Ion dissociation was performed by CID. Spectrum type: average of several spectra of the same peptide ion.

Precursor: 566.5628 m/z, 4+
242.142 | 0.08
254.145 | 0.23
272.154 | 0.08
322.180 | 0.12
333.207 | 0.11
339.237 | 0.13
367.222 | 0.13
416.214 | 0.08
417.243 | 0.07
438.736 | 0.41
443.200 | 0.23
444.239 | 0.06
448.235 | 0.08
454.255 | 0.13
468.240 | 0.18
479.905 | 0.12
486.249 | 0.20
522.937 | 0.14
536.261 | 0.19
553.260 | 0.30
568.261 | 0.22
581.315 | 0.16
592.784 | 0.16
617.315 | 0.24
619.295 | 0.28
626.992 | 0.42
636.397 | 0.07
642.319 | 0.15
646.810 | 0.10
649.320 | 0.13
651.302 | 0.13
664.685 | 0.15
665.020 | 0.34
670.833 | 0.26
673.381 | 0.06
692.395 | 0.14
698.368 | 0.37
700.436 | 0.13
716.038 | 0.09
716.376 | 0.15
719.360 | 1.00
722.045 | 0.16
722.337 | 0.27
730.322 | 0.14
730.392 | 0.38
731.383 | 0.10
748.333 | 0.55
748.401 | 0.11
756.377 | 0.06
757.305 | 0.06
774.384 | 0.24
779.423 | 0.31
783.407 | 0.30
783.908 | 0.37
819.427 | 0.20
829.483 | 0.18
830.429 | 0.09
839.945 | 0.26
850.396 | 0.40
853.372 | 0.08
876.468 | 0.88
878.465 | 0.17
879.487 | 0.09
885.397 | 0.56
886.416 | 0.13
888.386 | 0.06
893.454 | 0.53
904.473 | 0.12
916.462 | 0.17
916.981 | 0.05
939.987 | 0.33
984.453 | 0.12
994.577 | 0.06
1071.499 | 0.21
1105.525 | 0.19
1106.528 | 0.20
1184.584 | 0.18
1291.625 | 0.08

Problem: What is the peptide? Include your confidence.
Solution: VATIAELKPGVLSVHEGNDVSK
Confidence: high
Lower-ranked matches: none found

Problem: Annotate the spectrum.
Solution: b3-18 = 254.145; b3 = 272.154; y3 = 333.207; internal-LKP = 339.237; b4-18 = 367.222; y8^2+ = 443.200; y4 = 448.235; internal-PGVLS = 454.255; y14^3+ = 479.905; y11^2+ = 592.784; y6 = 619.295; y18^3+ = 626.992; y12^2+ = 642.319; y19^3+ = 664.685; y19^3+ iso1 = 665.020; y13^2+ = 670.833; y20^3+ = 698.368; y14^2+ = 719.360; y21^3+ = 722.045; y7-18 = 730.322; y7 = 748.333; y15-18^2+ = 774.384; y15^2+ = 783.407; y15^2+ iso1 = 783.908; y16^2+ = 839.945; y8 = 885.397; y17^2+ = 904.473; y18^2+ = 939.987; y9 = 984.453; y10 = 1071.499; y11 = 1184.584